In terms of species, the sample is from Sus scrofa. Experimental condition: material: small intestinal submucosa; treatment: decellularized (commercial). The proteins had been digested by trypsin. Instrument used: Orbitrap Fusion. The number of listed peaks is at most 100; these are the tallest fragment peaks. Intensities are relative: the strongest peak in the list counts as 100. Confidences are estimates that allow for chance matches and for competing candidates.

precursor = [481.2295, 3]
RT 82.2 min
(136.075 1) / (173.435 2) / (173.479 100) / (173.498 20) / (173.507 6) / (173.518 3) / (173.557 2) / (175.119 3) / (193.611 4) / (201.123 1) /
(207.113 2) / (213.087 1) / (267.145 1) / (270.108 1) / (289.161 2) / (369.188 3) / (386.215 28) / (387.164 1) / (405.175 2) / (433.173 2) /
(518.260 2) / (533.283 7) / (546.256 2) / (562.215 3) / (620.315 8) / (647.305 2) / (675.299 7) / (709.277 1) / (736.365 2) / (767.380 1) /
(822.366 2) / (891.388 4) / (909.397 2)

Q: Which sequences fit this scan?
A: LPDGYEFSFPNR
Certainty: 99%

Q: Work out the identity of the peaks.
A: y3 386.215, y5 620.315, y4 533.283, b6 675.299, y3^2 193.611, b8-H2O 891.388, int(PDGYE) 562.215, y1 175.119, y3-NH3 369.188, int(PDGY) 433.173, b5 546.256, y2 289.161, b7 822.366, a5 518.260, a6 647.305, b8 909.397, y6 767.380, Y immonium 136.075, y4^2 267.145, int(PDG) 270.108

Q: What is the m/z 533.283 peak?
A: For m/z 533.283, the assignment is y4: the last 4 residues (FPNR), charge 1+.